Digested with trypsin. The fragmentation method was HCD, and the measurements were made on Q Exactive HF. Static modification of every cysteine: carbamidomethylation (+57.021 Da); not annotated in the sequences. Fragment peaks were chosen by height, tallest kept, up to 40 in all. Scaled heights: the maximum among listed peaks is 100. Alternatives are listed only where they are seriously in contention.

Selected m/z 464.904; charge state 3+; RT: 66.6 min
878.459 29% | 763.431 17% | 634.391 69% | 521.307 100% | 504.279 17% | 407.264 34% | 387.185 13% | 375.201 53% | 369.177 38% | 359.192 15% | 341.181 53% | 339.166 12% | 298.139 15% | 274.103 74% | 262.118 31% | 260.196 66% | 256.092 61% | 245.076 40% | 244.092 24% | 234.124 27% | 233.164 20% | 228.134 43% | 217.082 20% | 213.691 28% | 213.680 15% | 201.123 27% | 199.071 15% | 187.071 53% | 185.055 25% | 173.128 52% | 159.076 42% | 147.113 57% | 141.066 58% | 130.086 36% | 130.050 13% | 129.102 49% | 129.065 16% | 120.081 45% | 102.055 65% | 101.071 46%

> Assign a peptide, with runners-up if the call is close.
ADSLQDEINFLK
Confidence in the match: confident

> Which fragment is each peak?
101.071 is imm(Q), 102.055 is imm(E), 120.081 is imm(F), 129.102 is y1-H2O, 130.086 is y1-NH3, 147.113 is y1, 159.076 is a2, 173.128 is internal SL-CO, 187.071 is b2, 201.123 is internal SL, 217.082 is internal DE-CO, 228.134 is internal IN, 234.124 is internal NF-CO, 244.092 is internal QD, 245.076 is internal DE, 256.092 is b3-H2O, 260.196 is y2, 262.118 is internal NF, 274.103 is b3, 359.192 is a4, 369.177 is b4-H2O, 375.201 is internal INF, 387.185 is b4, 407.264 is y3, 504.279 is y4-NH3, 521.307 is y4, 634.391 is y5, 763.431 is y6, 878.459 is y7

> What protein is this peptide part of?
Keratin, type II cytoskeletal 7 (Krt7, Q9DCV7), residues 209 to 220.